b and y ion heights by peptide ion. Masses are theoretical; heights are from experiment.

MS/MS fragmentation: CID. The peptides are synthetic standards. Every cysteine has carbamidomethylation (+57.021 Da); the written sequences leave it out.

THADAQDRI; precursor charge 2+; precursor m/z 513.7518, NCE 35
239.114 <57> b2
288.203 <10> y2
310.151 <18> b3
359.180 <1> y6++
403.230 <2> y3
425.178 <13> b4
448.204 <16> b8++
463.228 <34> y8++
496.215 <20> b5
531.289 <11> y4
602.326 <23> y5
624.274 <3> b6
717.353 <31> y6
739.301 <7> b7
788.390 <100> y7

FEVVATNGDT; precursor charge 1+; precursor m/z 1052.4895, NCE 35
406.157 <3> y4
507.205 <2> y5
546.292 <1> b5
647.340 <64> b6
677.310 <2> y7
761.383 <1> b7
776.378 <38> y8
818.404 <74> b8
905.421 <100> y9

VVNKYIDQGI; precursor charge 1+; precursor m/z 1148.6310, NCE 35
441.282 <14> b4
604.345 <38> b5
708.356 <6> y6
717.429 <61> b6
832.456 <100> b7
836.451 <15> y7
950.494 <24> y8
960.515 <48> b8
1017.536 <20> b9
1049.563 <2> y9

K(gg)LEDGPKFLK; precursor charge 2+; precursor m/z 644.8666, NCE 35
260.197 <9> y2
316.710 <2> y5++
329.164 <9> b5++
356.229 <18> b2
407.265 <17> y3
441.738 <7> b7++
467.256 <5> y8++
485.272 <21> b3
515.272 <9> b8++
523.798 <6> y9++
535.360 <3> y4
571.814 <30> b9++
600.299 <73> b4
632.413 <10> y5
657.320 <7> b5
689.434 <100> y6
754.373 <1> b6
804.461 <34> y7
882.468 <14> b7
933.504 <43> y8
1029.536 <12> b8
1046.588 <9> y9
1142.620 <32> b9

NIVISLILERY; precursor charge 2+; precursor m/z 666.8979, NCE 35
228.134 <8> b2
327.203 <16> b3
338.182 <7> y2
347.200 <2> y5++
403.742 <1> y6++
440.287 <11> b4
447.258 <3> y7++
467.225 <16> y3
503.800 <2> y8++
527.319 <8> b5
553.334 <34> y9++
576.361 <100> b10++
580.309 <24> y4
609.876 <22> y10++
640.403 <12> b6
693.393 <12> y5
753.487 <15> b7
806.477 <4> y6
866.571 <12> b8
893.509 <14> y7
995.614 <8> b9
1006.593 <11> y8
1105.662 <13> y9
1151.715 <11> b10

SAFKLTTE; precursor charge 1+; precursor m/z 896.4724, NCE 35
306.145 <5> b3
434.240 <25> b4
547.324 <100> b5
591.335 <43> y5
648.372 <88> b6
738.403 <31> y6
749.419 <80> b7

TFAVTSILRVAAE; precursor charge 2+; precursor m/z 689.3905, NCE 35
219.098 <23> y2
249.123 <5> b2
290.135 <6> y3
320.160 <9> b3
386.240 <1> y7++
389.203 <16> y4
419.229 <8> b4
480.280 <3> y9++
495.293 <15> b9++
520.277 <5> b5
529.814 <2> y10++
545.304 <74> y5
565.332 <8> y11++
580.345 <69> b11++
607.309 <62> b6
615.864 <69> b12++
638.867 <6> y12++
658.388 <47> y6
720.393 <8> b7
771.472 <13> y7
833.477 <10> b8
858.504 <20> y8
959.552 <33> y9
989.578 <41> b9
1058.620 <7> y10
1088.646 <30> b10
1129.658 <9> y11
1159.683 <100> b11
1230.720 <11> b12

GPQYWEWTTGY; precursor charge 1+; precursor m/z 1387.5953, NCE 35
446.203 <5> b4
627.277 <6> y5
632.283 <17> b5
756.320 <4> y6
761.325 <32> b6
942.399 <19> y7
947.405 <100> b7
1048.452 <50> b8
1105.463 <18> y8
1149.500 <72> b9
1206.521 <48> b10
1330.574 <1> y10

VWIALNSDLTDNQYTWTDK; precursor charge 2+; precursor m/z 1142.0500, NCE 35
363.187 <24> y3
399.239 <8> b3
470.276 <19> b4
549.267 <46> y4
583.360 <21> b5
585.757 <3> y9++
650.314 <60> y5
697.403 <14> b6
750.336 <2> y12++
784.435 <10> b7
793.852 <3> y13++
813.378 <56> y6
850.874 <4> y14++
899.462 <27> b8
907.416 <8> y15++
941.436 <20> y7
942.934 <10> y16++
999.476 <37> y17++
1012.546 <30> b9
1055.479 <53> y8
1092.516 <9> y18++
1113.594 <32> b10
1170.506 <76> y9
1228.621 <22> b11
1271.554 <100> y10
1342.664 <17> b12
1384.638 <44> y11
1470.722 <23> b13
1499.665 <44> y12
1586.697 <53> y13
1633.786 <32> b14
1700.740 <88> y14
1734.833 <27> b15
1813.824 <26> y15
1884.861 <27> y16
1920.913 <18> b16
1997.945 <3> y17

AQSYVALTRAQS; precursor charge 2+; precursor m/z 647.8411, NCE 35
200.103 <11> b2
234.108 <9> y2
287.135 <9> b3
305.146 <8> y3
450.198 <3> b4
461.247 <46> y4
495.772 <25> b9++
504.777 <3> y9++
531.291 <32> b10++
548.293 <3> y10++
549.267 <18> b5
562.294 <63> y5
595.320 <100> b11++
612.323 <6> y11++
620.304 <35> b6
675.378 <34> y6
733.388 <24> b7
746.416 <68> y7
834.436 <20> b8
845.484 <30> y8
990.537 <59> b9
1008.547 <11> y9
1061.574 <61> b10
1095.579 <28> y10

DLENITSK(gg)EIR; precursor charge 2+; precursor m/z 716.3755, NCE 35
229.118 <4> b2
288.203 <10> y2
358.161 <5> b3
417.246 <15> y3
472.204 <16> b4
480.777 <2> y7++
508.256 <4> b8++
537.799 <7> y8++
572.778 <18> b9++
585.288 <34> b5
602.320 <18> y9++
629.320 <11> b10++
658.862 <26> y10++
659.383 <57> y4
686.336 <9> b6
746.416 <31> y5
773.368 <3> b7
847.463 <100> y6
960.547 <16> y7
1015.505 <9> b8
1074.590 <18> y8
1144.548 <9> b9
1203.633 <3> y9
1257.632 <10> b10

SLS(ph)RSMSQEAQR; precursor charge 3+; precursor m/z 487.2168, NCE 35
175.119 <16> y1
187.611 <21> y3++
201.123 <15> b2
252.132 <4> y4++
303.178 <21> y2
306.131 <2> b5++
316.162 <12> y5++
359.678 <47> y6++
368.122 <3> b3
371.651 <6> b6++
374.215 <72> y3
415.167 <15> b7++
425.198 <100> y7++
479.197 <18> b8++
503.257 <80> y4
524.223 <3> b4
543.718 <30> b9++
546.764 <7> y9++
579.236 <7> b10++
611.255 <7> b5
630.264 <78> y10++
631.316 <34> y5
643.266 <9> b11++
686.806 <4> y11++
718.348 <33> y6
742.295 <15> b6
829.327 <5> b7
957.386 <2> b8

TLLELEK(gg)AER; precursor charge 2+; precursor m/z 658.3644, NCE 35
215.139 <14> b2
304.162 <16> y2
328.223 <9> b3
375.199 <27> y3
430.235 <9> y6++
457.266 <14> b4
494.757 <6> y7++
551.299 <100> y8++
570.350 <9> b5
571.309 <2> b9++
607.841 <4> y9++
617.337 <36> y4
699.392 <8> b6
746.379 <55> y5
859.463 <53> y6
941.530 <15> b7
988.506 <42> y7
1012.567 <13> b8
1101.590 <30> y8
1141.610 <14> b9

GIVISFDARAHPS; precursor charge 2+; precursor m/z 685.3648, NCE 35
203.103 <12> y2
270.181 <14> b3
340.162 <2> y3
383.265 <4> b4
411.199 <2> y4
450.720 <3> y8++
470.297 <5> b5
480.269 <2> b9++
494.236 <9> y9++
550.778 <26> y10++
567.300 <7> y5
584.317 <70> b11++
600.312 <29> y11++
617.366 <3> b6
632.844 <26> b12++
638.337 <29> y6
656.854 <24> y12++
732.393 <5> b7
753.364 <13> y7
900.432 <24> y8
959.531 <9> b9
987.464 <50> y9
1030.568 <30> b10
1100.548 <17> y10
1167.627 <100> b11
1199.617 <2> y11